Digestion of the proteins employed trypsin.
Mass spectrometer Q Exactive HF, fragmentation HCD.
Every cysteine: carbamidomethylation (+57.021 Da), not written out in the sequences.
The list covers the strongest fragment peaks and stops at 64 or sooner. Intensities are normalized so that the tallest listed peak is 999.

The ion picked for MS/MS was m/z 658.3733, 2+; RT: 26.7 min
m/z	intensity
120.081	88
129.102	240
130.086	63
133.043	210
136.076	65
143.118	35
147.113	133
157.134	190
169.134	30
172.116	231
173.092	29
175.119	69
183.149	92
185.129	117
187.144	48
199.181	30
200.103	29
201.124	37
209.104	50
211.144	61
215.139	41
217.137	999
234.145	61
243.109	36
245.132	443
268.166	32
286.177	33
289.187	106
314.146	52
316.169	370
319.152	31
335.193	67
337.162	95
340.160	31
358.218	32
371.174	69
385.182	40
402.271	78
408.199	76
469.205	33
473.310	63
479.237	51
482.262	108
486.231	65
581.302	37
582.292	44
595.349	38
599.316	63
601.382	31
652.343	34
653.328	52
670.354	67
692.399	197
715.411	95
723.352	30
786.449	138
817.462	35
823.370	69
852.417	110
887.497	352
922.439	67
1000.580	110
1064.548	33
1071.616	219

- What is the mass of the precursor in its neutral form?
  A neutral mass of 1314.732 Da follows from (m/z − 1.00728) × 2.

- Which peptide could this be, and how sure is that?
  MIAITANQAIAAK
Confidence: 99%

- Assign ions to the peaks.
  129.102 (y1-H2O) | 130.086 (y1-NH3) | 147.113 (y1) | 157.134 (internal IA-CO) | 173.092 (internal TA) | 185.129 (internal IA) | 187.144 (internal IT-CO) | 200.103 (internal QA) | 201.124 (y2-NH3) | 215.139 (internal IT) | 217.137 (a2) | 243.109 (internal NQ) | 245.132 (b2) | 268.166 (internal AIT-H2O) | 286.177 (internal AIT) | 289.187 (y3) | 314.146 (internal ANQ) | 316.169 (b3) | 385.182 (internal ANQA) | 402.271 (y4) | 473.310 (y5) | 715.411 (y7) | 786.449 (y8) | 887.497 (y9) | 1000.580 (y10) | 1071.616 (y11)